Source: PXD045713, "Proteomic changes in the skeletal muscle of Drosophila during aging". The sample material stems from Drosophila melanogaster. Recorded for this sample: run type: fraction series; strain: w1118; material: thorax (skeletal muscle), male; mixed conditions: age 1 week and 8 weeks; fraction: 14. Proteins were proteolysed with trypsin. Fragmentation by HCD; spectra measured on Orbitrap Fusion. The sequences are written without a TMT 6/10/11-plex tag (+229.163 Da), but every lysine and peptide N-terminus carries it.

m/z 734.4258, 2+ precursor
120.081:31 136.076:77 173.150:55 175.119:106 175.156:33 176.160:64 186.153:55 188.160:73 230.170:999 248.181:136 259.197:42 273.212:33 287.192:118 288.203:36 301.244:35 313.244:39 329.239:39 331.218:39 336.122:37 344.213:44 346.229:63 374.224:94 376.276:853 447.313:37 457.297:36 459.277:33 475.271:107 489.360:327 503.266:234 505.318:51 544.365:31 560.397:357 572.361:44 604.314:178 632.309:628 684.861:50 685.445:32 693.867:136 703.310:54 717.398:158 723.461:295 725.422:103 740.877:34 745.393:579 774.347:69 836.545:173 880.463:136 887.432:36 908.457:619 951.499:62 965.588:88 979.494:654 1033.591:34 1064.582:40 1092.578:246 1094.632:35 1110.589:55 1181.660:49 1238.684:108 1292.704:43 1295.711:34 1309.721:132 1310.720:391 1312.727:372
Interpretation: GSEELYAIK
How sure: very high, 98%
Mods: only the fixed ones | Molecular formula: C61[13C]8H112N12[15N]2O20 | Precursor mass error: -1.1 ppm | Share of listed intensity explained: 73% | Cleavages seen: 8 of 8 | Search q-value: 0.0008 | Protein: Protein kinase C, brain isozyme (Pkc53E, P05130) | Species: Drosophila melanogaster | Residues the ladder does not order: none
Annotation:
mz,ion
376.276,y1
489.360,y2
560.397,y3
723.461,y4
836.545,y5
965.588,y6
1094.632,y7
1181.660,y8
287.192,b1
374.224,b2
503.266,b3
632.309,b4
745.393,b5
908.457,b6
979.494,b7
1092.578,b8
259.197,a1
346.229,a2
475.271,a3
604.314,a4
717.398,a5
880.463,a6
951.499,a7
1064.582,a8
725.422,precursor-H2O^2
136.076,imm Y
230.170,intact tag